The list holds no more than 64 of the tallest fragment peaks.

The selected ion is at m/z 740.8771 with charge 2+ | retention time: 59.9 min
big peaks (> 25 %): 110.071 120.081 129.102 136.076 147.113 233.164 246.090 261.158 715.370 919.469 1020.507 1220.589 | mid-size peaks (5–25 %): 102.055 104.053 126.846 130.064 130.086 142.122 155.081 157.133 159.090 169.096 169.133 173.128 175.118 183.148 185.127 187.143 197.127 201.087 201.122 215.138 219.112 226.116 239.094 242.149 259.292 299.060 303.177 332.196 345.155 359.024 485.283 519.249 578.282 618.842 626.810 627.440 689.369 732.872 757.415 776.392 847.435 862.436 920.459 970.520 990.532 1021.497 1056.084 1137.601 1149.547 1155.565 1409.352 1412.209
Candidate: IFAETGFPVSEQR
Certainty: 99%
Chemical formula: C67H101N17O21
Theoretical neutral mass: 1479.7358 Da
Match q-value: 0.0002
Source protein: Sacsin (SACS, Q9NZJ4)
Precursor neutral mass: 1479.740 Da
Stretches of unproven order: I1-F2, T5-G6, P8-V9, S10-E11
Labelled peaks: 102.055 is imm. E; 120.081 is imm. F; 175.118 is y1; 233.164 is a2; 261.158 is b2; 303.177 is y2; 332.196 is b3; 519.249 is y4; 715.370 is y6; 862.436 is y7; 1020.507 is y9; 1149.547 is y10; 1220.589 is y11

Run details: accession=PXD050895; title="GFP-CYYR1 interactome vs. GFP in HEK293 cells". The sample is from Homo sapiens. The protease here was trypsin. The instrument in this experiment was Q Exactive HF-X; ions were fragmented by HCD.